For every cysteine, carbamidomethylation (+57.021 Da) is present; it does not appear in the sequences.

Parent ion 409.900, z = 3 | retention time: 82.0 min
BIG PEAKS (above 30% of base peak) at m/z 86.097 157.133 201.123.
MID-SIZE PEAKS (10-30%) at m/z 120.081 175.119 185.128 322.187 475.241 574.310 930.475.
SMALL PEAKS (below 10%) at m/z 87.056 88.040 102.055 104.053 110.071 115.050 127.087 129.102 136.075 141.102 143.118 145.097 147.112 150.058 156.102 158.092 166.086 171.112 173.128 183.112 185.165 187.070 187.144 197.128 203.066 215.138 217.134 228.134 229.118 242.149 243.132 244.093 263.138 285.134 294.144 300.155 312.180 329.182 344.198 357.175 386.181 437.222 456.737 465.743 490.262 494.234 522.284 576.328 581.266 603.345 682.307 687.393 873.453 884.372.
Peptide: LALGGELVYHR (very high)
PTMs: none | Formula: C56H90N16O15 | Intensity explained: 65% | Protein match: Mitochondrial import receptor subunit TOM40 homolog (TOMM40, O96008) | Neutral mass: 1226.678 Da | Order not fixed by the main ion series: L1-A2, G5-E6
Fragment matches: 86.097 (imm L/I) | 87.056 (internal GG-CO) | 102.055 (imm E) | 110.071 (imm H) | 115.050 (internal GG) | 136.075 (imm Y) | 143.118 (internal LG-CO) | 157.133 (a2) | 158.092 (y1-NH3) | 171.112 (internal LG) | 175.119 (y1) | 185.128 (b2) | 187.070 (internal GE) | 215.138 (internal EL-CO) | 228.134 (internal LGG) | 242.149 (internal ALG) | 243.132 (internal EL) | 244.093 (internal GGE) | 263.138 (internal VY) | 300.155 (internal GEL) | 312.180 (y2) | 344.198 (y5 2+) | 357.175 (internal LGGE) | 456.737 (y8-H2O 2+) | 465.743 (y8 2+) | 475.241 (y3) | 522.284 (y9 2+) | 574.310 (y4) | 687.393 (y5) | 873.453 (y7) | 930.475 (y8)

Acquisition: The sample was taken from Homo sapiens. Cells lysed in SDS buffer, briefly run on NuPAGE gel, in-gel trypsin digestion; nanoACQUITY UPLC BEH C18 245 min gradient, Q Exactive Plus or HF, top-20 DDA; MaxQuant LFQ. The sample: material: cultured cells; medium: RPMI 1640 with 10% fetal calf serum. Acquired with HCD fragmentation.